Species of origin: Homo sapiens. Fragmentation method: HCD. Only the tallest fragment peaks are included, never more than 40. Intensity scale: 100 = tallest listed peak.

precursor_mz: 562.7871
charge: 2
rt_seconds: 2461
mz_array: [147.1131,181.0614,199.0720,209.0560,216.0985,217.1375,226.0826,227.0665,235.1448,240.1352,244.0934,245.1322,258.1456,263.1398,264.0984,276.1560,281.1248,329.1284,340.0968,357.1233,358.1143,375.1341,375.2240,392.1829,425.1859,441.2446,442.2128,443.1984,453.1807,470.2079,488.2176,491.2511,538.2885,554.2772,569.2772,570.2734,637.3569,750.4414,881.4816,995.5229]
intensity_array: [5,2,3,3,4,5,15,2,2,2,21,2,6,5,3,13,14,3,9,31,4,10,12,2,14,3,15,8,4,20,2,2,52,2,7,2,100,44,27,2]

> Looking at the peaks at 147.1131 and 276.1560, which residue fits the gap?
Gap: 129.0429 | Match: glutamate (E) | Residue mass: 129.0426

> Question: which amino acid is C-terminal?
K (lysine).

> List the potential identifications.
1. ENMIVYVEK - 99%

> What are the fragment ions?
637.3569 -> y5, 538.2885 -> y4, 750.4414 -> y6, 357.1233 -> b3-H2O, 881.4816 -> y7, 244.0934 -> b2, 470.2079 -> b4-H2O, 226.0826 -> b2-H2O, 276.1560 -> y2, 375.2240 -> y3, 375.1341 -> b3, 569.2772 -> b5-H2O, 258.1456 -> y2-H2O, 147.1131 -> y1, 263.1398 -> VY internal, 217.1375 -> MI-CO internal, 216.0985 -> a2, 441.2446 -> y7++, 488.2176 -> b4, 995.5229 -> y8, 227.0665 -> b2-NH3, 245.1322 -> MI internal, 491.2511 -> VYVE internal, 235.1448 -> VY-CO internal, 554.2772 -> p-NH3++, 392.1829 -> YVE internal

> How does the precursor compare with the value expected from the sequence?
Calc. m/z 562.7864, error +1.2 ppm.